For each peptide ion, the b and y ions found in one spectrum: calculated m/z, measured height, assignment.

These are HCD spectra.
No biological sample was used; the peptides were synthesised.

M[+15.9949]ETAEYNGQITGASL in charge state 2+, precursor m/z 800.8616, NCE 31
BEGIN PEAKS
132.102|2267 y1
219.134|9999 y2
277.085|3581 b2
378.133|1846 b3
448.240|2148 y5
449.170|1897 b4
578.213|3130 b5
741.276|2700 b6
855.319|1478 b7
912.340|1617 b8
1040.399|2469 b9
END PEAKS

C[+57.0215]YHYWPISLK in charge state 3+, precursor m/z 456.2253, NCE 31
BEGIN PEAKS
147.113|3542 y1
260.197|1385 y2
279.186|3354 y5++
347.229|5766 y3
405.655|1689 b5++
454.181|774 b6++
460.313|2697 y4
461.160|6025 b3
522.287|463 y8++
557.366|9999 y5
624.224|3159 b4
743.445|548 y6
810.303|1715 b5
906.508|350 y7
END PEAKS

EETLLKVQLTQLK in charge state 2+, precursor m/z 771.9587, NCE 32
BEGIN PEAKS
147.113|4926 y1
259.092|4040 b2
260.197|3838 y2
360.140|6122 b3
388.255|1409 y3
473.224|3447 b4
489.303|3320 y4
535.850|1161 y9++
586.308|1456 b5
602.387|2167 y5
642.916|3972 y11++
707.437|929 y12++
730.446|4719 y6
813.472|1520 b7
829.514|8832 y7
941.530|931 b8
957.609|9999 y8
1070.693|5014 y9
1183.777|1297 y10
1284.825|1231 y11
END PEAKS

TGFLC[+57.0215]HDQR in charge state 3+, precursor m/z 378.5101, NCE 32
BEGIN PEAKS
159.076|1233 b2
175.119|1411 y1
278.135|1514 y4++
303.178|9999 y2
306.145|115 b3
358.151|2444 y5++
414.693|1018 y6++
418.204|1382 y3
488.227|350 y7++
516.738|481 y8++
555.263|3257 y4
715.294|4836 y5
828.378|2239 y6
END PEAKS

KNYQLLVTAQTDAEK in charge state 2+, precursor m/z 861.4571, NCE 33
BEGIN PEAKS
147.113|2915 y1
243.145|2429 b2
276.155|1847 y2
347.193|4309 y3
406.208|1791 b3
462.219|2605 y4
480.779|278 b8++
534.267|1055 b4
563.267|4011 y5
647.351|2849 b5
691.326|2428 y6
760.435|2558 b6
762.363|4209 y7
859.504|3601 b7
863.411|9999 y8
960.551|975 b8
962.479|8061 y9
1031.588|1076 b9
1075.563|7475 y10
1159.647|363 b10
1188.647|4938 y11
1316.706|1832 y12
1375.722|386 b12
1479.769|1911 y13
1593.812|1109 y14
END PEAKS

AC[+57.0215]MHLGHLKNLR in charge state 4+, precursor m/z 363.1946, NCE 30
BEGIN PEAKS
175.119|3986 y1
232.075|881 b2
265.674|604 y4++
288.203|1551 y2
322.216|1587 y5++
363.221|4636 y9+++
390.746|2988 y6++
402.246|8339 y3
406.901|877 y10+++
419.256|4548 y7++
460.245|2474 y11+++
475.798|5483 y8++
530.341|9999 y4
544.328|7060 y9++
609.848|939 y10++
643.425|6332 y5
780.484|1078 y6
837.505|4665 y7
950.589|1521 y8
END PEAKS

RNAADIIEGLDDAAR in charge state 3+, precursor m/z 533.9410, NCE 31
BEGIN PEAKS
175.119|645 y1
207.116|56 b4++
246.156|475 y2
264.630|171 b5++
271.151|23 b2
274.127|39 y5++
317.193|1695 y3
321.172|464 b6++
330.669|231 y6++
342.188|121 b3
359.180|63 y7++
377.714|575 b7++
413.226|224 b4
423.701|122 y8++
432.220|2030 y4
442.235|322 b8++
470.746|156 b9++
480.243|86 y9++
527.288|13 b10++
528.253|7138 b5
547.247|4182 y5
641.337|9999 b6
660.331|1124 y6
717.353|5351 y7
754.421|2688 b7
846.395|3891 y8
883.463|442 b8
940.485|952 b9
959.479|344 y9
END PEAKS